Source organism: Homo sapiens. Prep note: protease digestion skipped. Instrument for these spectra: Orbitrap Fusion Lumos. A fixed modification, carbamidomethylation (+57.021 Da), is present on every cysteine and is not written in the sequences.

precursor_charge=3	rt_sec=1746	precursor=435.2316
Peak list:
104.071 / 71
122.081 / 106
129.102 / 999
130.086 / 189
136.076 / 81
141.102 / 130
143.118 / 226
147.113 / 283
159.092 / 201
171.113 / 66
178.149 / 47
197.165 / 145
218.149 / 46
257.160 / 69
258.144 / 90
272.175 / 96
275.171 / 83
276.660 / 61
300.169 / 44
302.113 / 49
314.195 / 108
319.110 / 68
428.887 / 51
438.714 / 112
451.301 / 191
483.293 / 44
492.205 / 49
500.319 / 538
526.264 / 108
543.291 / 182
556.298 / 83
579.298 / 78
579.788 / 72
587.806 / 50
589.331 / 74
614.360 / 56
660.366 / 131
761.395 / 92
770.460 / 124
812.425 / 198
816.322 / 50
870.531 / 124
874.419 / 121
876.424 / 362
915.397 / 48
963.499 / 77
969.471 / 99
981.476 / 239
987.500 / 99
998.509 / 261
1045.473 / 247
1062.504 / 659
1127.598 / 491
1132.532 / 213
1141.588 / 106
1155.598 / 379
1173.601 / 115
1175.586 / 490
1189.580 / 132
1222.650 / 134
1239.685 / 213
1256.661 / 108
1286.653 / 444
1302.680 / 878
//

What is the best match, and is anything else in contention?
1. KLWDM[Oxidation]NPKQK 99%

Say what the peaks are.
129.102: y1-H2O+
130.086: y1-NH3+
147.113: y1+
159.092: Imm-W
257.160: y2-H2O+
258.144: y2-NH3+
275.171: y2+
438.714: y7++
483.293: y4-NH3+
500.319: y4+
526.264: b4-NH3+
543.291: b4+
579.788: y9-NH3++
614.360: y5+
761.395: y6+
812.425: y7-CH4SO+
876.424: y7+
998.509: y8-CH4SO+
1045.473: y8-NH3+
1062.504: y8+
1175.586: y9+

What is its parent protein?
E3 ubiquitin-protein ligase TTC3 (TTC3, P53804), residues 1097 to 1106.

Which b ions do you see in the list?
b4.